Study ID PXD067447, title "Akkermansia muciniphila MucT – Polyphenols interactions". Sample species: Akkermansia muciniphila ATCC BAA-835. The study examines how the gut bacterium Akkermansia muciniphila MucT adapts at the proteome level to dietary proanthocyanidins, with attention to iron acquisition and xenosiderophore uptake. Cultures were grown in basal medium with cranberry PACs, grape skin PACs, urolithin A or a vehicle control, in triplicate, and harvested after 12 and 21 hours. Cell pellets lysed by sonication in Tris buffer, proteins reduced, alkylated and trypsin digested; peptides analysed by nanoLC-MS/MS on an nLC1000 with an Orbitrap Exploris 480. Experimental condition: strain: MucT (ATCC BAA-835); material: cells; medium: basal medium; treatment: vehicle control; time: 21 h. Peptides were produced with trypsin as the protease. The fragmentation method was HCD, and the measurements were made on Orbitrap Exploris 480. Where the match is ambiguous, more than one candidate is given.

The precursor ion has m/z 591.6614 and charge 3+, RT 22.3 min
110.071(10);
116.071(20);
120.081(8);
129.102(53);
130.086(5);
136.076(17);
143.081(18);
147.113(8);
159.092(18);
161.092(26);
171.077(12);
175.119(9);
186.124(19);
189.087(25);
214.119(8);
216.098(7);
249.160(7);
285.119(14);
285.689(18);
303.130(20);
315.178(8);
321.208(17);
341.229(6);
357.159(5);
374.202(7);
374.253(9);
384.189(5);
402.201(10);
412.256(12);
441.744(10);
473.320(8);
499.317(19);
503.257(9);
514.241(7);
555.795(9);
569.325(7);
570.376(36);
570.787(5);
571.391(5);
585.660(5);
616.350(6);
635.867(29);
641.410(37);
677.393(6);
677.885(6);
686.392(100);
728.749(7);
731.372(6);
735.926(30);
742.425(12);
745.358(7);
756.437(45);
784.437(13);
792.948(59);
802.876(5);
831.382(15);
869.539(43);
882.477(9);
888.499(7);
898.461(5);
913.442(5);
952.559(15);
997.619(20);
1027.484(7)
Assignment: STNVTSWKLDAPVKAR (99%)
Chemical formula: C78H129N23O24
Calculated mass: 1771.9581 Da
Precursor mass error: +2.4 ppm
Bonds covered: 11 of 15
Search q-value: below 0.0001
Protein's organism: Akkermansia muciniphila
Precursor neutral mass: 1771.962 Da
Peak annotations:
- 159.092: imm W
- 161.092: a2
- 171.077: b2-H2O
- 175.119: y1
- 186.124: int(NV-CO)
- 189.087: b2
- 214.119: int(NV)
- 216.098: int(TN)
- 285.119: b3-H2O
- 285.689: y5++
- 303.130: b3
- 321.208: y6++
- 374.202: a4
- 374.253: y3
- 384.189: b4-H2O
- 402.201: b4
- 473.320: y4
- 499.317: y9++
- 570.376: y5
- 585.660: p-H2O+++
- 635.867: y11++
- 641.410: y6
- 677.393: y12-H2O++
- 677.885: y12-NH3++
- 686.392: y12++
- 735.926: y13++
- 756.437: y7
- 784.437: y14-NH3++
- 792.948: y14++
- 997.619: y9